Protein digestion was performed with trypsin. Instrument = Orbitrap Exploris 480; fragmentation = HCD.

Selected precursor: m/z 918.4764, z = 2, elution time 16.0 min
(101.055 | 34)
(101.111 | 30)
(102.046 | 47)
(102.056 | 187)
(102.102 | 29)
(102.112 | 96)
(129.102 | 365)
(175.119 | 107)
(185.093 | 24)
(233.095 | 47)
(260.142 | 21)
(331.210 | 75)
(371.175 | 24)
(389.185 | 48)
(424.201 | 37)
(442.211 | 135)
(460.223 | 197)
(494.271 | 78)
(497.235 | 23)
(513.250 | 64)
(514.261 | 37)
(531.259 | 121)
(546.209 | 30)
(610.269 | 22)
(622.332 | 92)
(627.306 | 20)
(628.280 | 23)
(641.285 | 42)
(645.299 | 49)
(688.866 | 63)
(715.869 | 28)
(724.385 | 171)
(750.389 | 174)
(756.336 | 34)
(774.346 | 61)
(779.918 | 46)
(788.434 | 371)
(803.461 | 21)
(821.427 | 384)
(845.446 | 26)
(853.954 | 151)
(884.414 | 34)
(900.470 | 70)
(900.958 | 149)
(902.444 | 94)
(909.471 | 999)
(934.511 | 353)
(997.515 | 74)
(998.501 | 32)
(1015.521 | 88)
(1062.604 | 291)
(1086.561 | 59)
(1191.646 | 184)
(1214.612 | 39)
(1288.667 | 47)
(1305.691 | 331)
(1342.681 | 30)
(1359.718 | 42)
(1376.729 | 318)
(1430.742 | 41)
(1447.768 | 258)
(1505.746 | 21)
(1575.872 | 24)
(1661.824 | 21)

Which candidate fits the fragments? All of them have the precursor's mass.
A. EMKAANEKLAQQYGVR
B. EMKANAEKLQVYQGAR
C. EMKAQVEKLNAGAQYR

The peptide is EMKAANEKLAQQYGVR (A).

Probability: 0.99
Fragment ions: 175.119 y(1), 331.210 y(3), 494.271 y(4), 622.332 y(5), 750.389 y(6), 821.427 y(7), 934.511 y(8), 1062.604 y(9), 1191.646 y(10), 1305.691 y(11), 1376.729 y(12), 688.866 y(12)^2, 1447.768 y(13), 724.385 y(13)^2, 1575.872 y(14), 788.434 y(14)^2, 853.954 y(15)^2, 389.185 b(3), 460.223 b(4), 531.259 b(5), 645.299 b(6), 774.346 b(7), 902.444 b(8), 1015.521 b(9), 1086.561 b(10), 1214.612 b(11), 1342.681 b(12), 1505.746 b(13), 1661.824 b(15), 1288.667 y(11)-NH3, 1430.742 y(13)-NH3, 715.869 y(13)-NH3^2, 779.918 y(14)-NH3^2, 845.446 y(15)-NH3^2, 371.175 b(3)-H2O, 442.211 b(4)-H2O, 513.250 b(5)-H2O, 628.280 b(6)-NH3, 756.336 b(7)-H2O, 997.515 b(9)-H2O, 998.501 b(9)-NH3, 102.056 a(1), 233.095 a(2), 909.471 precursor-H2O^2, 260.142 internal-MK